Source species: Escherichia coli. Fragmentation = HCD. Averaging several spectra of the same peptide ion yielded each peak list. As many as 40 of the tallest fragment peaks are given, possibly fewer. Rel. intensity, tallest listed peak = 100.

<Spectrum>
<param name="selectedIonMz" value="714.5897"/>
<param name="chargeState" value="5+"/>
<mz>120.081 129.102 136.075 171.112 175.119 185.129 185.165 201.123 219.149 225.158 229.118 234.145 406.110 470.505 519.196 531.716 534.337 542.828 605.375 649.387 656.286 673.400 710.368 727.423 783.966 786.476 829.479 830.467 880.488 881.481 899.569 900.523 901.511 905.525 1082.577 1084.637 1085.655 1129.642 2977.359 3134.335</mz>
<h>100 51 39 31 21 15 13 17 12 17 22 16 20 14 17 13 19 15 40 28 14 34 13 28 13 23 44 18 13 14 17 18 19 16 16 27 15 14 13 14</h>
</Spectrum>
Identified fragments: 175.119 y1; 673.400 y5; 786.476 y6; 899.569 y7; 1084.637 y10; 542.828 y10++; 649.387 y13++; 727.423 y15++; 783.966 y16++; 201.123 b2; 710.368 b6; 120.081 imm F; 1085.655 y10 isotope
Likeliest peptide: VTHQMLFN[Deamidated]TDQVIEVFVIGVGGVGGALLEQLKR
Posterior probability: 90%
Other candidates: none in contention
Modifications: deamidation on N8 | Elemental formula: C161H262N42O47S | Matched intensity: 39% | Bond coverage: 10 of 32 | Protein's organism: Escherichia coli | Residues whose order the peaks leave open: V1-T2, H3-L6, F7-V17, G19-V20, G21-V23, G24-A26, E29-K32